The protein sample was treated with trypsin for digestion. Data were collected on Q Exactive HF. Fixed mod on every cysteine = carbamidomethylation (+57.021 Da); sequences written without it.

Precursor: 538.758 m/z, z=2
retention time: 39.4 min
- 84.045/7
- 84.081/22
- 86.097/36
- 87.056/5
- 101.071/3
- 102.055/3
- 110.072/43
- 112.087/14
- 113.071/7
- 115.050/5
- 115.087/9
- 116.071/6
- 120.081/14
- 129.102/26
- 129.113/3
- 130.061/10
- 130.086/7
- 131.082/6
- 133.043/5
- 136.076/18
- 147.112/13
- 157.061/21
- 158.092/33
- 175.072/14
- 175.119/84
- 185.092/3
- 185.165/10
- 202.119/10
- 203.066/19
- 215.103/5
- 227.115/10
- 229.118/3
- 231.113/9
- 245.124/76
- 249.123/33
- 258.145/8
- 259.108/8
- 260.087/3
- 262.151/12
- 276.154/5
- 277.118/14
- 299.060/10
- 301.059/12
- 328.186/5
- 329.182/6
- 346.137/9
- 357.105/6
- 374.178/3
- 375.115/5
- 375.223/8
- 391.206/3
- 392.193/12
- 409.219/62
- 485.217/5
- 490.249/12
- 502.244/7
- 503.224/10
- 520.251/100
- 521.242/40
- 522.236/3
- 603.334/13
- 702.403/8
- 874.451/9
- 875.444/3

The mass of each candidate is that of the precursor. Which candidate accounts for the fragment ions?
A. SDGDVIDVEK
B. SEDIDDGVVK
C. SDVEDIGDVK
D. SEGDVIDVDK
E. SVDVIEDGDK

A

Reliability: confident
Peak identities: {"imm(E-H2O)": 84.045, "imm(K-NH3)": 84.081, "imm(L/I)": 86.097, "imm(E)": 102.055, "y1-H2O": 129.102, "y1-NH3": 130.086, "y1": 147.112, "a2": 175.072, "b2": 203.066, "y2-H2O": 258.145, "b3": 260.087, "y2": 276.154, "int. DVI": 328.186, "b4-H2O": 357.105, "b4": 375.115, "y3": 375.223, "y7 2+": 409.219, "y4": 490.249, "y5": 603.334, "y6": 702.403, "y8": 874.451}